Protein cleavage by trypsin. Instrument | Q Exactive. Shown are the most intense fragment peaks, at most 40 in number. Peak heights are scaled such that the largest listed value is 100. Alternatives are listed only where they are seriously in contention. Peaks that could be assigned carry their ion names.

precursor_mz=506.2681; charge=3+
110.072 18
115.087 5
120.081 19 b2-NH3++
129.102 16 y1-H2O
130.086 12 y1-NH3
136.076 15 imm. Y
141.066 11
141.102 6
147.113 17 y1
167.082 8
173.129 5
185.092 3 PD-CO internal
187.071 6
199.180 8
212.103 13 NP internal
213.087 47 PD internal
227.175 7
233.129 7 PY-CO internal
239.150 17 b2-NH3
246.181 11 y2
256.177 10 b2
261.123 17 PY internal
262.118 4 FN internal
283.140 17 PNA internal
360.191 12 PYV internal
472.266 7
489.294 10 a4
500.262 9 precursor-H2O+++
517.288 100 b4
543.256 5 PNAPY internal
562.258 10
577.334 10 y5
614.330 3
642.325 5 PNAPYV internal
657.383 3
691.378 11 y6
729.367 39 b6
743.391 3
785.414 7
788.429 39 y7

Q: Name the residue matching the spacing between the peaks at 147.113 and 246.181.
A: Delta = 99.068; match: valine (V) (residue mass 99.068).

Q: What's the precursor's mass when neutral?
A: Evaluating 3 × (m/z − 1.00728) gives 1515.782 Da.

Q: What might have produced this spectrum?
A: VRFNPDPNAPYVK
Conf.: 0.99

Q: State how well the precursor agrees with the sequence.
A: Computed m/z 506.2684, giving -0.6 ppm error.

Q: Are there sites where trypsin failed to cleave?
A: Number missed: 1, directly after R2.

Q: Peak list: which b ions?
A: b2, b4 and b6.